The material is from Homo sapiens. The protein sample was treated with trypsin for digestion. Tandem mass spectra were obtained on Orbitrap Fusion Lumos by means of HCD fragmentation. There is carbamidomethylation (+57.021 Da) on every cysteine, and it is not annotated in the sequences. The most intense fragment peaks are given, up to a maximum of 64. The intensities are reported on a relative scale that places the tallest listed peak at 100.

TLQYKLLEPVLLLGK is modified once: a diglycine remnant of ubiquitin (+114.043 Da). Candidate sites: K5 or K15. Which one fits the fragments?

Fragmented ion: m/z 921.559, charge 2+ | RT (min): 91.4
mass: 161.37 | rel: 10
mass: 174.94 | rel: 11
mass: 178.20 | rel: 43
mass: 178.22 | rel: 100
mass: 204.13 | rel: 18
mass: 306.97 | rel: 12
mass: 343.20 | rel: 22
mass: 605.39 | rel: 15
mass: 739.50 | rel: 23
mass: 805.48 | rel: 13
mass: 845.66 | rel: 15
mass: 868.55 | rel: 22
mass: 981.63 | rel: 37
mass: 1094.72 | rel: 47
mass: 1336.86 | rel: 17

When tested against y7 at 739.50, y9 at 981.63 and y10 at 1094.72, the placement at K5 holds and the placement at K15 does not. The modification sits at K5, so the peptide is TLQYK(gg)LLEPVLLLGK.

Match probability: 99%
Peak assignments: [(204.13, "y2"), (343.20, "b3"), (739.50, "y7"), (805.48, "y13-H2O++"), (868.55, "y8"), (981.63, "y9"), (1094.72, "y10"), (1336.86, "y11")]